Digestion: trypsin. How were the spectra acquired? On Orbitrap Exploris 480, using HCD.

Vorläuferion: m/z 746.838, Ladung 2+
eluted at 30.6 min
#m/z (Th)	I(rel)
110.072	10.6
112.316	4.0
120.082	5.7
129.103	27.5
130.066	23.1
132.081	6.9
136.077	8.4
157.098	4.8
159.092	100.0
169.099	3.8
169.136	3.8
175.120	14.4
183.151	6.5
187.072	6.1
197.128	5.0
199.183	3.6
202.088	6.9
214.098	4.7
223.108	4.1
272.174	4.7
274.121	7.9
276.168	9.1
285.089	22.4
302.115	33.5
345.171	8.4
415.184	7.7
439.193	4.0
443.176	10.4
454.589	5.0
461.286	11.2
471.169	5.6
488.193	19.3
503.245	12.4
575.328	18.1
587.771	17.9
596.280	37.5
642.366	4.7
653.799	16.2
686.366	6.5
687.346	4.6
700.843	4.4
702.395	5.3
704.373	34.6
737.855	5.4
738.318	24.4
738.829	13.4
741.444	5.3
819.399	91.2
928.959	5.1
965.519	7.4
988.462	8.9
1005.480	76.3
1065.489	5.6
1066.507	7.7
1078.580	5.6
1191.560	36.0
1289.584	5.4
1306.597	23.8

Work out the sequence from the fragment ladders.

At charge 2+, a precursor m/z of 746.838 gives a neutral mass of 1491.661 Da.

We read the y series from the C-terminus, starting from water plus a proton (19.018):
y1 175.120: +156.102 = R
y2 276.168: +101.048 = T
y4 461.286: +185.118 = tentatively G + K, order unknown
y5 575.328: +114.042 = N
y6 704.373: +129.045 = E
y7 819.399: +115.026 = D
y8 1005.480: +186.081 = W
y9 1191.560: +186.080 = W
y10 1306.597: +115.037 = D
Gap between the last y ion and the whole peptide (MH+): 186.07 = W

For the b series, read from the N-terminus and start from a proton (1.007):
b2 302.115: +301.108 = tentatively D + W, order unknown
b3 488.193: +186.078 = W

Putting the steps together: WDWWDEN[185.118 Da]TR. This is not a full sequence.

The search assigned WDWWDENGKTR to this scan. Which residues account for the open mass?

- GK: calculated 185.116, observed 185.118
Total: 1491.653 Da calculated, 1491.661 Da from the precursor.

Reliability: 99%
Assignments: 159.092: Imm-W, 175.120: y1, 274.121: a2, 276.168: y2, 302.115: b2, 461.286: y4, 488.193: b3, 503.245: y8 2+, 575.328: y5, 587.771: y9-NH3 2+, 596.280: y9 2+, 653.799: y10 2+, 686.366: y6-H2O, 687.346: y6-NH3, 704.373: y6, 738.318: p-NH3 2+, 819.399: y7, 988.462: y8-NH3, 1005.480: y8, 1191.560: y9, 1306.597: y10